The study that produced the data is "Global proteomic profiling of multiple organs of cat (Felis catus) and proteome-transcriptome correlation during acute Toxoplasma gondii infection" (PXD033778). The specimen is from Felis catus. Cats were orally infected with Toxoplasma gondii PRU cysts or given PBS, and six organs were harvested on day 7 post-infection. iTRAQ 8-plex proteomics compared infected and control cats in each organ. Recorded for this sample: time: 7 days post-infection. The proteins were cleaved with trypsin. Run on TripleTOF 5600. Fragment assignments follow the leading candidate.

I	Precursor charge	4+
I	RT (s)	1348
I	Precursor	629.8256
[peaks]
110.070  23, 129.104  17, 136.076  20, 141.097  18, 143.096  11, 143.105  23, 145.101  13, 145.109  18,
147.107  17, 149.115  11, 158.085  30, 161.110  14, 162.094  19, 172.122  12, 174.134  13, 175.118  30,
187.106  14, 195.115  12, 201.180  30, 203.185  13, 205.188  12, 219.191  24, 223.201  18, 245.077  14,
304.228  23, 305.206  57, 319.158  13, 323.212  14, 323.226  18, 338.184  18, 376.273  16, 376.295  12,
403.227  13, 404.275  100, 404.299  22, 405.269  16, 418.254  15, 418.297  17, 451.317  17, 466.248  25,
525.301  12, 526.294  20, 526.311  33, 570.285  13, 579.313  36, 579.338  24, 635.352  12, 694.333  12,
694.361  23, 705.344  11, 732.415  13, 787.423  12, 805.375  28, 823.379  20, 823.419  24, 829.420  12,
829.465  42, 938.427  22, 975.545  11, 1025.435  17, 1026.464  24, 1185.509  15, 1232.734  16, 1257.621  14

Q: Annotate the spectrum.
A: [(404.275, "b1"), (829.465, "internal PPK(itraq8)SD"), (175.118, "y1"), (805.375, "y6-18"), (466.248, "y3"), (694.361, "y5"), (938.427, "y7"), (136.076, "Y immonium"), (823.379, "y6"), (338.184, "y2"), (1025.435, "y8"), (1232.734, "b6"), (732.415, "internal PK(itraq8)SD")]

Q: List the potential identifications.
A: (itraq8)-VPPK(itraq8)SDVC(cam)SDEDLQYR (0.99)

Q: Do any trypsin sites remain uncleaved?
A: Number missed: 1, directly after K4.

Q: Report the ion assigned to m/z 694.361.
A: m/z 694.361 is labelled y5, which refers to the last 5 residues (DLQYR), charge 1+.